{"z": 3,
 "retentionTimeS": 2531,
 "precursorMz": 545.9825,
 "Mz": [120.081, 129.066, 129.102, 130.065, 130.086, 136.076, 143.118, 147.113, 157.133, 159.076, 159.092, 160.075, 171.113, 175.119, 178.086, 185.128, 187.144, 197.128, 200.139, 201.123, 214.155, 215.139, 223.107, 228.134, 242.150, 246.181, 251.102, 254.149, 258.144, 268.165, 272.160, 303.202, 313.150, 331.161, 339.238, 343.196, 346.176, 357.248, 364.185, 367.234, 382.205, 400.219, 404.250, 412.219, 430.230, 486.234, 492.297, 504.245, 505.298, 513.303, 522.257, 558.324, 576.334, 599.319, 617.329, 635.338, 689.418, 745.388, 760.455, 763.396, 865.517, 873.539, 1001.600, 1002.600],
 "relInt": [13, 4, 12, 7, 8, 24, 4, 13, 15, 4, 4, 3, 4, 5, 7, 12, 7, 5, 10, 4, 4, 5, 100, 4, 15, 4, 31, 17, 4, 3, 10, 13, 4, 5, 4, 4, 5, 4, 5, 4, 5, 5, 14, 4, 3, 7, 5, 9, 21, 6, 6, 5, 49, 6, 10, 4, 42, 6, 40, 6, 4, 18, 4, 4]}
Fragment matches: 147.113 y1 +K, 246.181 y2 +V, 303.202 y3 +G, 404.250 y4 +T, 505.298 y5 +T, 576.334 y6 +A, 689.418 y7 +I, 760.455 y8 +A, 873.539 y9 +I, 1001.600 y10 +Q, 251.102 b2 +SY, 364.185 b3 +L, 522.257 b5 +GT, 635.338 b6 +L, 763.396 b7 +Q, 129.102 y1-H2O, 130.086 y1-NH3, 558.324 y6-H2O, 492.297 y10-H2O(2+), 346.176 b3-H2O, 504.245 b5-H2O, 617.329 b6-H2O, 745.388 b7-H2O, 223.107 a2, 143.118 LG-CO internal, 157.133 IA-CO internal, 159.076 GT internal, 171.113 LG internal, 185.128 IA internal, 187.144 TL-CO internal, 197.128 TL-H2O internal, 214.155 LQ-CO internal, 215.139 TL internal, 242.150 LQ internal, 254.149 LGT-H2O internal, 258.144 TGV internal, 272.160 LGT internal, 331.161 ATTG internal, 343.196 TLQ internal, 400.219 GTLQ internal, 136.076 immonium Y, 1002.600 y10 M+1
Candidates:
1. SYLGTLQIAIATTGVK | 99%
Monoisotopic mass: 1634.9243 Da; Precursor error: +0.8 ppm; Intensity explained: 83%; Measured neutral mass: 1634.926 Da; Order not fixed by the main ion series: S1-Y2, G4-T5

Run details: The peptides result from digestion with trypsin. Tandem mass spectra were obtained on Q Exactive by means of HCD fragmentation.